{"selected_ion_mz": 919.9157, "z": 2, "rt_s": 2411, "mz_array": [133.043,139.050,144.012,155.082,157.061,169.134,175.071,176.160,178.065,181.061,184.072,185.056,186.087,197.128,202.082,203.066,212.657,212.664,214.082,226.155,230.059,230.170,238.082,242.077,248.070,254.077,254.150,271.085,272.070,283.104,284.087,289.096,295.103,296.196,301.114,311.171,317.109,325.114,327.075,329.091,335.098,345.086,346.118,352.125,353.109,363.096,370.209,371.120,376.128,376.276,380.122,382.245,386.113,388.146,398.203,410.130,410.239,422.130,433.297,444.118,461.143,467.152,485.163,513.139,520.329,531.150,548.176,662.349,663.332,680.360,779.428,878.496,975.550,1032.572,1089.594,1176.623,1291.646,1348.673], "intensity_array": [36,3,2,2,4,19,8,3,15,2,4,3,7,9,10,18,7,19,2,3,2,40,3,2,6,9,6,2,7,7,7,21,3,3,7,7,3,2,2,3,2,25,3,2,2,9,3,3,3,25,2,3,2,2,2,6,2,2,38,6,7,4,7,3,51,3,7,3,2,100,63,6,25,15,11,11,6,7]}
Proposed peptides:
* DSC(+57.02)QGDSGGPVVC(+57.02)SGK(+229.16) - secure
Modified residues: carbamidomethylation on C3, carbamidomethylation on C13 and a TMT 6/10/11-plex tag on K16; Formula: C69[13C]4H120N21[15N]O29S2; Explained intensity: 80%; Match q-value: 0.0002; Protein: Serine protease 1 (PRSS1, P00760); Position in protein: 194-209; Species: Bos taurus
Matched peaks:
mz,ion
376.28,y1
433.30,y2
520.33,y3
680.36,y4
779.43,y5
878.50,y6
975.55,y7
1032.57,y8
1089.59,y9
1176.62,y10
1291.65,y11
1348.67,y12
203.07,b2
363.10,b3
548.18,b5
662.35,y4-H2O
663.33,y4-NH3
185.06,b2-H2O
345.09,b3-H2O
531.15,b5-NH3
175.07,a2
335.10,a3
155.08,GP internal
169.13,PV-CO internal
184.07,SGG-H2O internal
186.09,QG internal
197.13,PV internal
202.08,SGG internal
230.06,SC(+57.02)-H2O internal
248.07,SC(+57.02) internal
254.15,GPV internal
289.10,C(+57.02)Q internal
296.20,PVV internal
301.11,QGD internal
311.17,GGPV internal
317.11,GDSG internal
346.12,C(+57.02)QG internal
376.13,SC(+57.02)Q internal
388.15,QGDS internal
461.14,C(+57.02)QGD internal
133.04,immonium C(cam)
230.17,tag ion

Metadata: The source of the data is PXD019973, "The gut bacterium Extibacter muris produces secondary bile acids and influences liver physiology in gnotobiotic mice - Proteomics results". Organism: Mus musculus. Recorded for this sample: material: liver. Digestion protease: trypsin. What were the spectra measured on? Q Exactive HF.